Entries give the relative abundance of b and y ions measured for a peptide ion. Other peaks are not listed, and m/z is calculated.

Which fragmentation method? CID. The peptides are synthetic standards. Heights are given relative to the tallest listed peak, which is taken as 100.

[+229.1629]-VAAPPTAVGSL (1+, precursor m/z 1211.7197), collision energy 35
741.414: 100.0 y8
936.572: 34.0 b8
471.313: 26.0 b3
837.503: 20.0 b7
1080.625: 14.0 b10
400.276: 8.0 b2
993.593: 8.0 b9
812.451: 7.0 y9
766.466: 6.0 b6
883.488: 4.0 y10
568.366: 3.0 b4
644.361: 2.0 y7

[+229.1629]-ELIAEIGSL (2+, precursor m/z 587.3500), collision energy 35
898.545: 100.0 b6
785.461: 90.9 b5
389.239: 41.8 y4
276.155: 34.5 y3
955.566: 34.5 b7
518.282: 21.8 y5
656.418: 21.8 b4
219.134: 18.2 y2
472.297: 14.6 b2
1042.598: 5.5 b8
359.213: 3.6 b1
815.487: 3.6 y8
702.403: 1.8 y7

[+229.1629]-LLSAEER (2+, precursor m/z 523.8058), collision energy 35
743.450: 100.0 b5
304.162: 78.0 y2
872.493: 29.0 b6
175.119: 16.0 y1
704.357: 14.0 y6
456.338: 13.0 b2
343.254: 12.0 b1
614.407: 12.0 b4
543.370: 8.0 b3
504.241: 6.0 y4
591.273: 6.0 y5
433.204: 1.0 y3

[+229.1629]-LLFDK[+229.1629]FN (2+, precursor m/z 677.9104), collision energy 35
718.434: 100.0 b4
376.711: 80.0 y4++
611.884: 60.0 b6++
637.387: 60.0 y3
343.254: 40.0 b1
456.338: 20.0 b2
538.349: 20.0 b5++
899.482: 20.0 y5
1012.567: 20.0 y6

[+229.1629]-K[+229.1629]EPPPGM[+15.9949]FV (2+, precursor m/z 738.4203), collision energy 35
716.471: 100.0 b2
760.370: 62.0 y7
606.347: 39.0 b7++
679.881: 36.0 b8++
532.829: 15.0 b6++
587.428: 14.0 b1
663.317: 12.0 y6
813.523: 10.0 b3
455.792: 7.0 b4++
566.264: 5.0 y5
1064.651: 4.0 b6
504.318: 3.0 b5++
910.576: 3.0 b4
1211.686: 2.0 b7
265.155: 1.0 y2
889.412: 1.0 y8

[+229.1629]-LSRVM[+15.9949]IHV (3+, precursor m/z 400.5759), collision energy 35
541.821: 100.0 b7++
368.229: 13.8 y3
473.291: 10.6 b6++
416.749: 3.2 b5++
118.086: 2.1 y1
255.145: 2.1 y2
385.721: 2.1 y6++
293.697: 1.1 b3++
343.254: 1.1 b1
515.265: 1.1 y4

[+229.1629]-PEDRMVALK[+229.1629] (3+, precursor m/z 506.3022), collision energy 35
473.807: 100.0 y6++
531.321: 86.1 y7++
571.292: 68.1 b3
376.276: 65.3 y1
489.360: 59.7 y2
456.266: 47.2 b2
560.397: 45.8 y3
364.200: 36.1 b4++
479.255: 31.9 b6++
790.506: 20.8 y5
659.465: 18.1 y4
429.721: 8.3 b5++
514.773: 8.3 b7++
595.842: 4.2 y8++
188.642: 2.8 y1++
330.236: 1.4 y4++
395.757: 1.4 y5++
727.394: 1.4 b4
1141.624: 1.4 b8

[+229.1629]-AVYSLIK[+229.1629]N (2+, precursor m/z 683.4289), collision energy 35
617.402: 100.0 b7++
966.582: 28.0 y6
490.319: 27.0 y2
301.207: 25.0 b1
603.403: 24.0 y3
400.276: 22.0 b2
563.339: 20.0 b3
803.519: 19.0 y5
876.539: 17.0 b6
763.455: 16.0 b5
1065.651: 15.0 y7
716.487: 10.0 y4
358.747: 2.0 y4++
402.263: 1.0 y5++
483.795: 1.0 y6++

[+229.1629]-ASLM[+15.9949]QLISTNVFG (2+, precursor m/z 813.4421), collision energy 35
1002.586: 100.0 b7
776.417: 52.0 b5
624.299: 28.0 y6
889.501: 12.0 b6
1190.665: 12.0 b9
737.383: 8.0 y7
1089.618: 8.0 b8
501.323: 4.0 b3

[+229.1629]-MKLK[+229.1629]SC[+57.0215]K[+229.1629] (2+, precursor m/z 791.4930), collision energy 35
602.390: 100.0 b3
980.596: 72.0 y4
376.276: 56.0 y1
1206.710: 40.0 b6
489.306: 30.0 b2
603.859: 23.0 b6++
1093.680: 18.0 y5
1221.775: 15.0 y6
490.802: 13.0 y4++
611.391: 9.0 y6++
547.344: 4.0 y5++
361.211: 1.0 b1

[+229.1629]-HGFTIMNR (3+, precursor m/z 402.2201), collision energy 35
420.202: 100.0 y3
336.687: 45.0 b4++
533.286: 44.0 y4
634.334: 35.0 y5
286.163: 27.0 b3++
571.319: 23.0 b3
367.229: 21.0 b1
424.251: 18.0 b2
672.367: 16.0 b4
289.162: 14.0 y2
317.671: 14.0 y5++
393.229: 12.0 b5++
267.147: 11.0 y4++
175.119: 7.0 y1
391.205: 6.0 y6++
184.118: 5.0 b1++
212.629: 4.0 b2++
515.771: 4.0 b7++
458.749: 3.0 b6++
210.605: 2.0 y3++
785.451: 2.0 b5

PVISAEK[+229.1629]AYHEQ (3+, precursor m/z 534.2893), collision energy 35
702.870: 100.0 y10++
646.328: 36.0 y9++
752.404: 11.0 y11++
513.313: 9.0 b8++
602.812: 8.0 y8++
663.374: 7.0 b10++
197.128: 6.0 b2
567.293: 6.0 y7++
647.278: 5.0 y5
727.896: 5.0 b11++
477.795: 4.0 b7++
502.772: 4.0 y6++
413.178: 3.0 y3
310.213: 2.0 b3
594.845: 2.0 b9++
397.245: 1.0 b4
576.241: 1.0 y4

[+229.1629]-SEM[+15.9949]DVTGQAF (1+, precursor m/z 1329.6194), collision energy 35
1164.540: 100.0 b9
1093.503: 92.0 b8
708.307: 44.0 b4
807.376: 32.0 b5
908.423: 27.0 b6
965.445: 15.0 b7
446.245: 9.0 b2
593.280: 4.0 b3
884.382: 1.0 y8
1013.424: 1.0 y9